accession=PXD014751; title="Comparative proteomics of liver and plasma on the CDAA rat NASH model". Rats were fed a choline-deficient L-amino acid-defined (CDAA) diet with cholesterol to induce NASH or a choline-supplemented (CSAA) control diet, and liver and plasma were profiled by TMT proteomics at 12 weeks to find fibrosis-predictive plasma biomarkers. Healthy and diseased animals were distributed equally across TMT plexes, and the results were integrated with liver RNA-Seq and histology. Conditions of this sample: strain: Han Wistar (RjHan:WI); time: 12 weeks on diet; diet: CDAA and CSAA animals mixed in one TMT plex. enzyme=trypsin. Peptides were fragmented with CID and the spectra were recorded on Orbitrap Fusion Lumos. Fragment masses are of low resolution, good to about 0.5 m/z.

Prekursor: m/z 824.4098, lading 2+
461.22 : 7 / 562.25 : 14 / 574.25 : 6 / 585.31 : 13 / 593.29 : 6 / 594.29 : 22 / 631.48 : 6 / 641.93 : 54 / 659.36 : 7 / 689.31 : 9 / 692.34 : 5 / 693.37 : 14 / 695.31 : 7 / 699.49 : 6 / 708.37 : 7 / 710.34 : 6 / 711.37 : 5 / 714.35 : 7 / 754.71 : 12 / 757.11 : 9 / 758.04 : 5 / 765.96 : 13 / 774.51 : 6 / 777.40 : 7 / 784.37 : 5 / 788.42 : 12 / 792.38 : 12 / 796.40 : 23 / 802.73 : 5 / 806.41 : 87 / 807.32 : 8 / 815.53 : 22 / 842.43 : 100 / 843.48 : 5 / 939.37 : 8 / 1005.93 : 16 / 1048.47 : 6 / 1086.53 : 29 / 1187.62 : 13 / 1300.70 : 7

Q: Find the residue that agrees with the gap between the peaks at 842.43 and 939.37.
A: That is a gap of 96.94, so it matches proline (P) (residue mass 97.05).

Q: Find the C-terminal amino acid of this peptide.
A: V = valine.

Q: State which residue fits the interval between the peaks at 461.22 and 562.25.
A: Subtraction gives 101.03, which matches the residue mass of threonine (T) (101.05).

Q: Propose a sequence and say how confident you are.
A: [TMT6plex]-QAGNNQPFTLDDV (almost certain)

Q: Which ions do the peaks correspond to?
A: b6 842.43, y7 806.41, b8 1086.53, prec-H2O 2+ 815.53, y5 562.25, b9 1187.62, y7-H2O 788.42, y7 iso1 807.32, b7 939.37, b5 714.35, y4 461.22, b10 1300.70, y9 1048.47, b6 iso1 843.48

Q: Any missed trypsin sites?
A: No missed sites.